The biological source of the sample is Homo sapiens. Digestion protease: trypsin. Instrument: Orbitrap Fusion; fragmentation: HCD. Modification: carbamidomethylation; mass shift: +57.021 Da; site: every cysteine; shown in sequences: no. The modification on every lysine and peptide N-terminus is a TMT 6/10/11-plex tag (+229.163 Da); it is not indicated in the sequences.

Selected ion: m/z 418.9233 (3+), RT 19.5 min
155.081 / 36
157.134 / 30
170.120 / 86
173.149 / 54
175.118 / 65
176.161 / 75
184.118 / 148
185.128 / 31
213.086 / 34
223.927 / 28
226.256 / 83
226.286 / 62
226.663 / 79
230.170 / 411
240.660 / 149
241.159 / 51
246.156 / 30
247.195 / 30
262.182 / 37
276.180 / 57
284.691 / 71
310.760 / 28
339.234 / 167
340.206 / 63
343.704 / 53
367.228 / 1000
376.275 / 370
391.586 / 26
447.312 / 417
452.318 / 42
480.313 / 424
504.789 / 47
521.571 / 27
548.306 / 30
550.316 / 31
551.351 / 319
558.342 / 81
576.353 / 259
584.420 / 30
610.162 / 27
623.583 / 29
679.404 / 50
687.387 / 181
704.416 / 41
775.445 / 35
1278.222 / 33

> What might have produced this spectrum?
HLAQEAK
Confidence: 0.99

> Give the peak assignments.
- 157.134: int LA-CO
- 184.118: b1 2+
- 185.128: int LA
- 230.170: intact tag
- 240.660: b2 2+
- 241.159: b2 2+ 13C
- 276.180: b3 2+
- 339.234: a1
- 340.206: b4 2+
- 343.704: y4-H2O 2+
- 367.228: b1
- 376.275: y1
- 447.312: y2
- 452.318: a2
- 480.313: b2
- 551.351: b3
- 558.342: y3-H2O
- 576.353: y3
- 679.404: b4
- 687.387: y4-NH3
- 704.416: y4
- 775.445: y5

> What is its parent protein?
Inositol 1,4,5-trisphosphate-gated calcium channel ITPR2 (ITPR2, Q14571), residues 711 to 717.